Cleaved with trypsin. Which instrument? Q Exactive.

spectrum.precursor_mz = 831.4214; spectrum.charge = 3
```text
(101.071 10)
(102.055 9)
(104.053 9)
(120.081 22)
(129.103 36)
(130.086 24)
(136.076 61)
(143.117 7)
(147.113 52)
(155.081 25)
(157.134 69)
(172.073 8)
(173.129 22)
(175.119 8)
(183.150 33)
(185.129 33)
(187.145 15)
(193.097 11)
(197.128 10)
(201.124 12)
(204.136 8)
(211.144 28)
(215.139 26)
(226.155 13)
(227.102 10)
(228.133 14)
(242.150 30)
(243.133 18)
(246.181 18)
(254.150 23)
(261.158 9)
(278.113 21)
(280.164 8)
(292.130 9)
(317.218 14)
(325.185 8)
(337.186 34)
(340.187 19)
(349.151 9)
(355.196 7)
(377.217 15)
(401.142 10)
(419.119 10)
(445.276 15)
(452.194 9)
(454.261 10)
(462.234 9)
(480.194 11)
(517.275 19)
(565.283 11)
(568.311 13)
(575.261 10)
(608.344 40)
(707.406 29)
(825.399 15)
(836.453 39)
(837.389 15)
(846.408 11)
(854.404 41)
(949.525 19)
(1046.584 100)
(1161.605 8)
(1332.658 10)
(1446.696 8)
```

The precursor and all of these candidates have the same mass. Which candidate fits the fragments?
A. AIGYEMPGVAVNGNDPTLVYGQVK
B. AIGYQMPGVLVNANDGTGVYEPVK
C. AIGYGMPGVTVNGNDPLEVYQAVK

Candidate C.

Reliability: very high
What each peak is: y1 at 147.113, y2 at 246.181, y3 at 317.218, y4 at 445.276, y5 at 608.344, y6 at 707.406, y7 at 836.453, y8 at 949.525, y9 at 1046.584, y10 at 1161.605, y12 at 1332.658, b2 at 185.129, b3 at 242.150, b5 at 462.234, b9 at 846.408, b15 at 1446.696, y1-H2O at 129.103, y1-NH3 at 130.086, b6-H2O at 575.261, a2 at 157.134, PG internal at 155.081, NG internal at 172.073, VT-CO internal at 173.129, PL-CO internal at 183.150, VT internal at 201.124, PL internal at 211.144, LE-CO internal at 215.139, LE internal at 243.133, PGV internal at 254.150, GYG internal at 278.113, YQ internal at 292.130, PLE internal at 340.187, PGVT internal at 355.196, NGND internal at 401.142, PGVTVN internal at 568.311, immonium Q at 101.071, immonium E at 102.055, immonium M at 104.053, immonium Y at 136.076